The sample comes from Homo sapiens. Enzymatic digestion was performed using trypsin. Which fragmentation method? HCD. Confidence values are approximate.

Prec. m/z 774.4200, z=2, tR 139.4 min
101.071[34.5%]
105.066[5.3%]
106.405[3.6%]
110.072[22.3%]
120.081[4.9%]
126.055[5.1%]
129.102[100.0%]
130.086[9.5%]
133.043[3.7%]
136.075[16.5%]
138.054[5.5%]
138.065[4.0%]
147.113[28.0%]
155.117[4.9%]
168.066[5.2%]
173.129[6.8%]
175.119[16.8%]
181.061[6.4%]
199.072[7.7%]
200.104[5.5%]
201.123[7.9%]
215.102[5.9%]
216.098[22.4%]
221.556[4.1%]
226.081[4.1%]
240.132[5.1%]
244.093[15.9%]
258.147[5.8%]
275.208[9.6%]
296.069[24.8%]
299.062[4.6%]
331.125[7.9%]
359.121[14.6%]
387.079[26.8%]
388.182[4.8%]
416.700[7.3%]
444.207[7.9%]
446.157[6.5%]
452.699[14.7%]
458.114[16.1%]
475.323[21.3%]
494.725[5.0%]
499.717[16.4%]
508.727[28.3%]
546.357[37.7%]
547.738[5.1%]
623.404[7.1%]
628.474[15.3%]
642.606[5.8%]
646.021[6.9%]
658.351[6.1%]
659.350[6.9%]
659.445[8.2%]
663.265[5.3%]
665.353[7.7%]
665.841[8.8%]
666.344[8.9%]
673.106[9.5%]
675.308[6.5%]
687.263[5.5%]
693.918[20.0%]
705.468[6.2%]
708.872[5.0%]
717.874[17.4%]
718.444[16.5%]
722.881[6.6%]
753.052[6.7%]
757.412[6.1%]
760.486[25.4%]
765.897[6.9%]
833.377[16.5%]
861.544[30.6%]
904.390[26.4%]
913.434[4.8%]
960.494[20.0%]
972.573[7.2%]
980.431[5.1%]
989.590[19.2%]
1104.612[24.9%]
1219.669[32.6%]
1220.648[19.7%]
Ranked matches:
1. LSQDDQTTIASLKK, 0.99
Modified residues: none | Molecular formula: C65H114N18O25 | Calculated mass: 1546.8203 Da | From protein: Cilia- and flagella-associated protein 58 (CFAP58, Q5T655) | Residues: 84-97 | Observed mass: 1546.825 Da | Order not fixed by the main ion series: S11-L12
Ion assignments: y1 at 147.113; y2 at 275.208; y4 at 475.323; y5 at 546.357; y6 at 659.445; y7 at 760.486; y8 at 861.544; y9 at 989.590; y10 at 1104.612; y11 at 1219.669; y13²⁺ at 717.874; b2 at 201.123; b4 at 444.207; y1-H2O at 129.102; y1-NH3 at 130.086; y9-NH3 at 972.573; y12-H2O²⁺ at 665.353; y12-NH3²⁺ at 665.841; y13-H2O²⁺ at 708.872; a2 at 173.129; parent-NH3²⁺ at 765.897; internal SQD at 331.125; internal QDD at 359.121; imm(Q) at 101.071; y12-NH3²⁺ 13C at 666.344